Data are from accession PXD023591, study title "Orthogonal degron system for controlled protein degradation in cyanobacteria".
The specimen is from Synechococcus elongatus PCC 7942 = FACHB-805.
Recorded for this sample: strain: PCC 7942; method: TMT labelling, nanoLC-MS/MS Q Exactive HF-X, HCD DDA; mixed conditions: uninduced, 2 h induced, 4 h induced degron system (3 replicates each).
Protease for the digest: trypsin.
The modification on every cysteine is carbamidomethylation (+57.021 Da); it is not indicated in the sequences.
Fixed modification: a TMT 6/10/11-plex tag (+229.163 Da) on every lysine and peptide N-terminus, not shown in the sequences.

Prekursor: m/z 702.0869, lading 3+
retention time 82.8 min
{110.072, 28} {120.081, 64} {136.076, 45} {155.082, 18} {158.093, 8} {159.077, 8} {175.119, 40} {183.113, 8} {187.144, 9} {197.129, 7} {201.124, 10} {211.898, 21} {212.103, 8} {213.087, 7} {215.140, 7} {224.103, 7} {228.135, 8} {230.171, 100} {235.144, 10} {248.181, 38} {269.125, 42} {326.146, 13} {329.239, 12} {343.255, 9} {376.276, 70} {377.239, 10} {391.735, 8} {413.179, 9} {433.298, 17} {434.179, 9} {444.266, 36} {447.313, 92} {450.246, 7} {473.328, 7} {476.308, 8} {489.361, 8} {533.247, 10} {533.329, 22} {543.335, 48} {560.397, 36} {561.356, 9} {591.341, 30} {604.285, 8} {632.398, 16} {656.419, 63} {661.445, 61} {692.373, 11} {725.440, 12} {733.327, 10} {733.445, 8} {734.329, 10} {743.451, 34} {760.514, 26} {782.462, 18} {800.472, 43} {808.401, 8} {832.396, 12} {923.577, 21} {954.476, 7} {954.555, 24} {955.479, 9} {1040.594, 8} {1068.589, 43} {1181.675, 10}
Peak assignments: 376.276 is y1, 447.313 is y2, 560.397 is y3, 661.445 is y4, 760.514 is y5, 923.577 is y6, 329.239 is b1, 444.266 is b2, 543.335 is b3, 656.419 is b4, 743.451 is b5, 800.472 is b6, 954.555 is b8, 1068.589 is b9, 1181.675 is b10, 725.440 is b5-H2O, 782.462 is b6-H2O, 1040.594 is a9, 155.082 is internal-GP, 183.113 is internal-IS-H2O, 187.144 is internal-TL-CO, 197.129 is internal-TL-H2O, 201.124 is internal-IS, 212.103 is internal-GPG, 215.140 is internal-TL, 228.135 is internal-NI, 269.125 is internal-PGN, 326.146 is internal-GPGN, 136.076 is immonium Y, 230.171 is tag ion
Likeliest peptide: VDVISGPGNIYVTLAK (99%)
Mods: only the fixed ones
Theoretical neutral mass: 2103.2345 Da
Mass error: +2.1 ppm
Explained intensity: 66%
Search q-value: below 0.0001
Species: Synechococcus sp.
Probably co-isolated: FVGVTETGQFDLEQFR (3+, m/z 701.36): 175.119 is y1, 450.246 is y3, 476.308 is b2, 533.329 is b3, 632.398 is b4, 692.373 is y5, 733.445 is b5